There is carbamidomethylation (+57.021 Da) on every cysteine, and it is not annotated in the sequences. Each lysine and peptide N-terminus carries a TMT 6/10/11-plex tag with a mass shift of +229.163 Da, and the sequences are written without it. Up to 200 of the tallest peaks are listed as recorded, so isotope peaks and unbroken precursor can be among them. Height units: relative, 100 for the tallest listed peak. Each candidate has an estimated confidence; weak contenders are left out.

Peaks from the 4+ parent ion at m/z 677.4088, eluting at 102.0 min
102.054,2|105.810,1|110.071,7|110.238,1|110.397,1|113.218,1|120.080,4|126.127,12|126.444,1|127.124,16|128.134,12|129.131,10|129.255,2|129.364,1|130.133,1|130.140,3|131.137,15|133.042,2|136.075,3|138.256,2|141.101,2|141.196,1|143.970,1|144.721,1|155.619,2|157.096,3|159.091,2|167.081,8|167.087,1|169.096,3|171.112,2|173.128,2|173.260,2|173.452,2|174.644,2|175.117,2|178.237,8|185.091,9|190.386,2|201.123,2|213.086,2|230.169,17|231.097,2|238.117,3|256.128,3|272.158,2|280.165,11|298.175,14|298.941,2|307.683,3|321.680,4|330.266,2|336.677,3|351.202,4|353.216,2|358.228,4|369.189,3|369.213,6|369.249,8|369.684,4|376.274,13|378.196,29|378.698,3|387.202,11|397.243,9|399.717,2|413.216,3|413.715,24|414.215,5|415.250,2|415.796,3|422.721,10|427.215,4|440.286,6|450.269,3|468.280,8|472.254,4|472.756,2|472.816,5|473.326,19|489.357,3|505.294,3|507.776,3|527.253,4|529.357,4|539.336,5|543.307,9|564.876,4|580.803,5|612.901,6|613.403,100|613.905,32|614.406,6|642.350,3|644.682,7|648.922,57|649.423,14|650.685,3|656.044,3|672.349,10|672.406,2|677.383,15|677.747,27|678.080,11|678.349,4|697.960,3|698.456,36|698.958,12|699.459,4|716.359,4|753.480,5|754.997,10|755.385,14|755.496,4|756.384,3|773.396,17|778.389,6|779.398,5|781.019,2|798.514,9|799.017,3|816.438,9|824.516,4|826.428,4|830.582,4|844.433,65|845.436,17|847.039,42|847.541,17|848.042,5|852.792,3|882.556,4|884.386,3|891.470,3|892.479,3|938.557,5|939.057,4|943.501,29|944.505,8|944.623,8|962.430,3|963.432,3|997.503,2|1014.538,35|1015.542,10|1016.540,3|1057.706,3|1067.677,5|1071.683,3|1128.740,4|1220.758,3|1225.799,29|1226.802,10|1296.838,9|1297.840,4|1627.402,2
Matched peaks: 376.27 y1; 473.33 y2; 830.58 y3; 415.80 y3++; 944.62 y4; 472.82 y4++; 1057.71 y5; 529.36 y5++; 1128.74 y6; 564.88 y6++; 1225.80 y7; 613.40 y7++; 1296.84 y8; 648.92 y8++; 698.46 y9++; 755.00 y10++; 798.51 y11++; 847.04 y12++; 882.56 y13++; 358.23 b1; 415.25 b2; 543.31 b3; 672.35 b4; 773.40 b5; 844.43 b6; 943.50 b7; 1014.54 b8; 755.39 b5-H2O; 826.43 b6-H2O; 997.50 b8-NH3; 816.44 a6; 141.10 internal AP-CO; 157.10 internal PS-CO; 167.08 internal PS-H2O; 169.10 internal AP; 171.11 internal AV; 173.13 internal SL-CO; 185.09 internal PS; 201.12 internal SL; 213.09 internal ET-H2O; 231.10 internal ET; 238.12 internal APS-H2O; 256.13 internal APS; 272.16 internal TAV; 280.17 internal PSL-H2O; 298.18 internal PSL; 353.22 internal APAL; 369.21 internal APSL; 397.24 internal PSLV; 468.28 internal PSLVA; 753.48 internal PALNK; 102.05 immonium E; 230.17 tag ion; 126.13 reporter; 127.12 reporter; 128.13 reporter; 129.13 reporter; 130.13 reporter; 130.14 reporter; 131.14 reporter; 613.91 y7++ M+1; 614.41 y7++ M+2; 649.42 y8++ M+1; 698.96 y9++ M+1; 699.46 y9++ M+2; 755.50 y10++ M+1; 756.38 b5-H2O M+1; 799.02 y11++ M+1; 845.44 b6 M+1; 847.54 y12++ M+1; 848.04 y12++ M+2; 944.51 b7 M+1; 1015.54 b8 M+1; 1016.54 b8 M+2; 1226.80 y7 M+1; 1297.84 y8 M+1
Peptide matches:
- QGQETAVAPSLVAPALNKPK [0.99]
PTMs: only the fixed ones | Elemental formula: C113[13C]12H211N28[15N]3O34 | Error: +0.5 ppm | Share of listed intensity explained: 72% | Bonds covered: 19 of 19 | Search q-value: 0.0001 | From protein: End-binding protein 1 (MAPRE1, A0ABI7ZAR0) | Taxon: Felis catus | Observed mass: 2705.606 Da

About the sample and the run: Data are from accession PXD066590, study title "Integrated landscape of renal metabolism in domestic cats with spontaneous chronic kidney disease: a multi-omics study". Sample organism: Felis catus. Conditions of this sample: material: kidney cortex. Digestion: trypsin. Spectrometer: Orbitrap Fusion Lumos.